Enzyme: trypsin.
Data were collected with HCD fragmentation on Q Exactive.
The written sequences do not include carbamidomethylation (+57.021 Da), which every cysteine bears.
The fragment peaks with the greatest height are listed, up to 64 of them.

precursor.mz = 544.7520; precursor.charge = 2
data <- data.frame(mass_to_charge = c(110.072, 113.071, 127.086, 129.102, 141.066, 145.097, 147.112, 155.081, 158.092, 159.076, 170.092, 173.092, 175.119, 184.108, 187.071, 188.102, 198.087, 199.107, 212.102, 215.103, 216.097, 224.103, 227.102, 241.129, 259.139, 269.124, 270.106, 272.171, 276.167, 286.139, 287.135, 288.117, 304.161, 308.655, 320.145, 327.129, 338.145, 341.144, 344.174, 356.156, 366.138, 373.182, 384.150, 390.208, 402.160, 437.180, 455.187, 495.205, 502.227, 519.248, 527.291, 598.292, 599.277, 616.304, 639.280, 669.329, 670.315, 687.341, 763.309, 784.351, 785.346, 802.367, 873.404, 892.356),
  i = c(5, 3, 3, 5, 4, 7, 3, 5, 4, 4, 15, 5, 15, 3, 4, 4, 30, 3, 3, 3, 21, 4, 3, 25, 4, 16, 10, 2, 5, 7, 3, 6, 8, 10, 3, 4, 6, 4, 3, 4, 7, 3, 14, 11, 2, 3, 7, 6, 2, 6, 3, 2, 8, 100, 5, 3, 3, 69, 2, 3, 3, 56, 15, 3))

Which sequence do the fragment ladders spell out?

Precursor m/z 544.7520 at 2+ works out to 1087.489 Da neutral mass.

y ions, from the C-terminus, starting at water plus a proton (19.018):
y1 175.119: +156.101 = R
y2 276.167: +101.048 = T
y3 390.208: +114.041 = N
y4 519.248: +129.040 = E
y5 616.304: +97.056 = P
y6 687.341: +71.037 = A
y7 802.367: +115.026 = D
y8 873.404: +71.037 = A
Remainder from the last y ion to MH+: 215.09 = a gap that may be N + T, or Q + S (this step gives no order)

b series, N-terminal end first, starting from the mass of a proton (1.007):
b ion 216.097: +215.090 = a gap that may be N + T, or Q + S (this step gives no order)
b ion 287.135: +71.038 = A
b ion 402.160: +115.025 = D

The steps fix <gap 215.090>ADAPENTR, where a mass stands for residues that they leave open.

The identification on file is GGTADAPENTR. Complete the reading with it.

Gap 215.090 -> GGT (215.091)
Peptide mass: 1087.489 Da (calculated).

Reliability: very high
Peaks accounted for: 141.066 -> int(GT-H2O), 145.097 -> int(TA-CO), 155.081 -> int(TA-H2O), 158.092 -> y1-NH3, 159.076 -> int(GT), 173.092 -> int(TA), 175.119 -> y1, 187.071 -> int(AD), 188.102 -> a3, 198.087 -> b3-H2O, 199.107 -> int(PE-CO), 216.097 -> b3, 227.102 -> int(PE), 259.139 -> y2-NH3, 269.124 -> b4-H2O, 270.106 -> int(TAD-H2O), 276.167 -> y2, 287.135 -> b4, 288.117 -> int(TAD), 308.655 -> y5++, 341.144 -> int(PEN), 344.174 -> y6++, 373.182 -> y3-NH3, 384.150 -> b5-H2O, 390.208 -> y3, 402.160 -> b5, 455.187 -> b6-H2O, 502.227 -> y4-NH3, 519.248 -> y4, 598.292 -> y5-H2O, 599.277 -> y5-NH3, 616.304 -> y5, 669.329 -> y6-H2O, 670.315 -> y6-NH3, 687.341 -> y6, 784.351 -> y7-H2O, 785.346 -> y7-NH3, 802.367 -> y7, 873.404 -> y8